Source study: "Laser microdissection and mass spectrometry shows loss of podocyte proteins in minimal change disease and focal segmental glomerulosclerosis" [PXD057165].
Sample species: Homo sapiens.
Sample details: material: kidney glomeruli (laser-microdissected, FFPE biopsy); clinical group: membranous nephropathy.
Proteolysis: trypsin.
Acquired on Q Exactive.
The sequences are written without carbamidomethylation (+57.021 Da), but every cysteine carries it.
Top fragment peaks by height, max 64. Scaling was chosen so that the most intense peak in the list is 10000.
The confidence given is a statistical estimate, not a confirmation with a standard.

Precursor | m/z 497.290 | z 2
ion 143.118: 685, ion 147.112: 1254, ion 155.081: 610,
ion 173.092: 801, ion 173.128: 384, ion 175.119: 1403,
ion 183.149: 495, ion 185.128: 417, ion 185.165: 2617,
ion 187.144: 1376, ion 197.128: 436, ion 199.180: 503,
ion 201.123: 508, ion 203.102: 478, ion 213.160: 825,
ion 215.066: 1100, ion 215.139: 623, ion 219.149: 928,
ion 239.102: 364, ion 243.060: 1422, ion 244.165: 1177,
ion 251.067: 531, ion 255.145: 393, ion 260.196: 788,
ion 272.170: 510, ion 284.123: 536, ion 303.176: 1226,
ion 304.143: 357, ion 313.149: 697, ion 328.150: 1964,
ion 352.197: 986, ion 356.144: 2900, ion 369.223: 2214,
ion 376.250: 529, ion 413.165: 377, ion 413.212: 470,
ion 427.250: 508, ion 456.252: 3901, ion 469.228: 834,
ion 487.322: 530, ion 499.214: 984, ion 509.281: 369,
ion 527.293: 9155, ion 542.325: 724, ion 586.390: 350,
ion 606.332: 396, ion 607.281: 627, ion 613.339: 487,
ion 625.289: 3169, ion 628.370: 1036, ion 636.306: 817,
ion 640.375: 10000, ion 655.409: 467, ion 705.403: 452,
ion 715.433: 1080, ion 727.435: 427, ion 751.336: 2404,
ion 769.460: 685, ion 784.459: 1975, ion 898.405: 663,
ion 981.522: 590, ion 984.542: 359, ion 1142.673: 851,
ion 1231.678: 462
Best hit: (+42.01)-TPLALSPPR (confidence 0.75); or (+42.01)-TPLLASPPR (confidence 0.25)
The peaks leave doubt about the order of one residue pair.
Measured neutral mass: 992.565 Da
Peaks accounted for for the leading candidate: y6+ 640.375 | y4+ 456.252 | y3+ 369.223 | y1+ 175.119 | y3-NH3+ 352.197 | y2+ 272.170 | y2-NH3+ 255.145